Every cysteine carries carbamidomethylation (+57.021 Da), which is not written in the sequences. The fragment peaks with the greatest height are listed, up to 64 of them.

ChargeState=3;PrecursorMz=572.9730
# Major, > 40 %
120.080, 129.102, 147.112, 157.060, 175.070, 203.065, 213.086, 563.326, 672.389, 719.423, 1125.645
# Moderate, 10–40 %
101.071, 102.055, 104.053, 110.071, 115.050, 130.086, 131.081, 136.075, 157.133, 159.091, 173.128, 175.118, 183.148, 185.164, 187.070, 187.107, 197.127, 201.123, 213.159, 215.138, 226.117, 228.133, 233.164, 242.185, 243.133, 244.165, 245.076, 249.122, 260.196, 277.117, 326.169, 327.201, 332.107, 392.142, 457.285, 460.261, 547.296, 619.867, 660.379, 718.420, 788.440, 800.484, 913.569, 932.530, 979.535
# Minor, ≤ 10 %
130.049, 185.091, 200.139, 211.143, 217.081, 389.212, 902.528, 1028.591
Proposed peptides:
1) SDEFLPDIKPESVLK 99%
Molecular formula: C78H125N17O26; Calculated mass: 1715.8982 Da; Error: -0.6 ppm; Intensity explained: 63%; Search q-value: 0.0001; Neutral mass: 1715.897 Da; Cleavage: one end was not made by the enzyme
Annotated peaks: [(102.055, "immonium E"), (120.080, "immonium F"), (129.102, "y1-H2O+"), (130.086, "y1-NH3+"), (147.112, "y1+"), (175.070, "a2+"), (183.148, "internal LP-CO"), (185.091, "internal PD-CO"), (185.164, "internal VL-CO"), (187.107, "internal SV"), (203.065, "b2+"), (211.143, "internal LP"), (213.086, "internal PD"), (213.159, "internal VL"), (215.138, "y4-NH3++"), (217.081, "internal ES"), (242.185, "y2-H2O+"), (245.076, "internal DE"), (249.122, "internal EF-CO"), (260.196, "y2+"), (277.117, "internal EF"), (326.169, "internal LPD"), (332.107, "b3+"), (392.142, "internal DEF"), (457.285, "y8++"), (563.326, "y10++"), (619.867, "y11++"), (672.389, "y6+"), (800.484, "y7+"), (913.569, "y8+"), (1028.591, "y9+"), (1125.645, "y10+")]

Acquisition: The sample analysed here came from Actinia fragacea. The sample: extract: SDT buffer protein extract, trypsin digest. Peptides were produced with trypsin as the protease. For these measurements the instrument was Q Exactive HF and fragmentation was done by HCD.